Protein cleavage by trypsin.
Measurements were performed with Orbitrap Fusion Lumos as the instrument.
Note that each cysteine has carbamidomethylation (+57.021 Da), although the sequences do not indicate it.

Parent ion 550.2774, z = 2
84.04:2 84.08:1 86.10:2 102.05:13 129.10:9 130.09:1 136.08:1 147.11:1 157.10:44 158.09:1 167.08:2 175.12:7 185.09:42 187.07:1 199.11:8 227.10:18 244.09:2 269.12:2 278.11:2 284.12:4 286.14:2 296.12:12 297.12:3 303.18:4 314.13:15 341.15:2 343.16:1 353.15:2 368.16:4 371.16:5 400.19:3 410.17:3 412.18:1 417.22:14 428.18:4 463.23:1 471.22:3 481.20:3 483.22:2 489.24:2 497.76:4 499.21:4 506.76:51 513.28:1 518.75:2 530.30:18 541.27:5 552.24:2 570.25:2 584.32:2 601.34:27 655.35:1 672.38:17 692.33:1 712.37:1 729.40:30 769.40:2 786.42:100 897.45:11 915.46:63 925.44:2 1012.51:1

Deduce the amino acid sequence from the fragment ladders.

The 2+ precursor at m/z 550.2774 corresponds to a neutral mass of 1098.540 Da.

For the y series, read from the C-terminus and start from water plus a proton (19.018):
y1 175.12: +156.10 = R
y2 303.18: +128.06 = Q
y3 417.22: +114.04 = N
y4 530.30: +113.08 = L/I
y5 601.34: +71.04 = A
y6 672.38: +71.04 = A
y7 729.40: +57.02 = G
y8 786.42: +57.02 = G
y9 915.46: +129.04 = E
y10 1012.51: +97.05 = P
From the end of the y ladder to the whole peptide (MH+): 87.04 = S

b ladder from the N-terminus, baseline proton = 1.007:
b2 185.09: +184.08 = a gap that may be P + S (this step gives no order)
b3 314.13: +129.04 = E
b4 371.16: +57.03 = G
b5 428.18: +57.02 = G
b6 499.21: +71.03 = A
b7 570.25: +71.04 = A
b 925.44: +355.19 = a gap (residues unknown)
Gap from the last b ion to MH+ - H2O: 156.10 = R

The assignment is SPEGGAALNQR, and calculation gives its mass as 1098.542 Da. The ladders do not distinguish L from I.

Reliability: secure
Fragment annotation:
- 84.04: imm(E-H2O)
- 86.10: imm(L/I)
- 102.05: imm(E)
- 157.10: a2
- 158.09: y1-NH3
- 167.08: b2-H2O
- 175.12: y1
- 185.09: b2
- 187.07: int EG
- 199.11: int PE-CO
- 227.10: int PE
- 244.09: int EGG
- 284.12: int PEG
- 286.14: a3
- 296.12: b3-H2O
- 303.18: y2
- 314.13: b3
- 341.15: int PEGG
- 343.16: a4
- 353.15: b4-H2O
- 371.16: b4
- 400.19: y3-NH3
- 410.17: b5-H2O
- 412.18: int PEGGA
- 417.22: y3
- 428.18: b5
- 471.22: a6
- 481.20: b6-H2O
- 483.22: int PEGGAA
- 497.76: y10-H2O(2+)
- 499.21: b6
- 506.76: y10(2+)
- 513.28: y4-NH3
- 530.30: y4
- 541.27: precursor-H2O(2+)
- 552.24: b7-H2O
- 570.25: b7
- 584.32: y5-NH3
- 601.34: y5
- 655.35: y6-NH3
- 672.38: y6
- 712.37: y7-NH3
- 729.40: y7
- 769.40: y8-NH3
- 786.42: y8
- 897.45: y9-H2O
- 915.46: y9
- 925.44: b10
- 1012.51: y10